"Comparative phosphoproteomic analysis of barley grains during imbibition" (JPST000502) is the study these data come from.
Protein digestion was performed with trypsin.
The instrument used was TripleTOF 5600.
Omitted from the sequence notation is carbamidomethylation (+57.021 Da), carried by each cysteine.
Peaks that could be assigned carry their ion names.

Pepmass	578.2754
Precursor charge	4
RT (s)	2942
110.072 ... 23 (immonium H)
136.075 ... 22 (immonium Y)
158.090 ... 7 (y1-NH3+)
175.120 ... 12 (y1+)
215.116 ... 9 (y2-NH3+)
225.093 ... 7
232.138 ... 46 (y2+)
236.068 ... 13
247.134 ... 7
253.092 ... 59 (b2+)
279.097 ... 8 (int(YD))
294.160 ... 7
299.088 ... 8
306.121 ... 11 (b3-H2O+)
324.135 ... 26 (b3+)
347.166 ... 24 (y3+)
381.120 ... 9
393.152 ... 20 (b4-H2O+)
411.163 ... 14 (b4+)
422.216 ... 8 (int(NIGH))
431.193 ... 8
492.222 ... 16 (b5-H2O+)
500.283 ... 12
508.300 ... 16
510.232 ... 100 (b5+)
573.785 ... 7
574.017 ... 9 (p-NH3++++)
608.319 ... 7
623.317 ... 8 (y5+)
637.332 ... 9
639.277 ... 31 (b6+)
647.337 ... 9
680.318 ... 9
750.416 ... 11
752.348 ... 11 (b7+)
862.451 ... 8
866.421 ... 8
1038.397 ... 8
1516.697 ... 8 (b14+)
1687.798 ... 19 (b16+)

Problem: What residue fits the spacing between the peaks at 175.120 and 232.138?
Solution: The match is glycine (G): gap 57.018, residue mass 57.021.

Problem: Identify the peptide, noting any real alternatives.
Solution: DHASVQ(+0.98)INIGHVDENGLYDGR
Confidence in the match: 90%
Other candidates: n/a

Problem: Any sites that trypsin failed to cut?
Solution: None were missed.

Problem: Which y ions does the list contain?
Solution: y1, y2, y3 and y5.